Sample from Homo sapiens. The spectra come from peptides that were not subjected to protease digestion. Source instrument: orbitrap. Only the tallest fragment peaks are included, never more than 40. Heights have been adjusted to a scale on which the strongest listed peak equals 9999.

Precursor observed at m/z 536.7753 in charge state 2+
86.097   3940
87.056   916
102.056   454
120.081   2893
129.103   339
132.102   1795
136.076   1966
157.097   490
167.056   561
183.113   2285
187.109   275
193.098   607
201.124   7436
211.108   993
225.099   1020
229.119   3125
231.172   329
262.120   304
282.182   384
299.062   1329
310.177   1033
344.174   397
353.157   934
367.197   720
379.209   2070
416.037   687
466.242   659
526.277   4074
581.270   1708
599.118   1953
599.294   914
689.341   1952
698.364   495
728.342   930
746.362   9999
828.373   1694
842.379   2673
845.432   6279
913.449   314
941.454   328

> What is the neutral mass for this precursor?
1071.536 Da, from (m/z − 1.00728) × 2.

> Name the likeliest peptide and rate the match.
{"SHQLDFNVL": "99%"}

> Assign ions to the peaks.
* 86.097 = L/I immonium
* 87.056 = N immonium
* 120.081 = F immonium
* 132.102 = y1
* 225.099 = b2
* 231.172 = y2
* 353.157 = b3
* 379.209 = int. HQL
* 466.242 = b4
* 581.270 = b5
* 728.342 = b6
* 842.379 = b7
* 913.449 = a8
* 941.454 = b8

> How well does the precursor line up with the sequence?
Theory gives m/z 536.7747; the error is then +1.1 ppm.

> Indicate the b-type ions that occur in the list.
b2, b3, b4, b5, b6, b7 and b8.

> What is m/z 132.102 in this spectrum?
That peak, m/z 132.102, is y1: the last residue (L), charge 1+.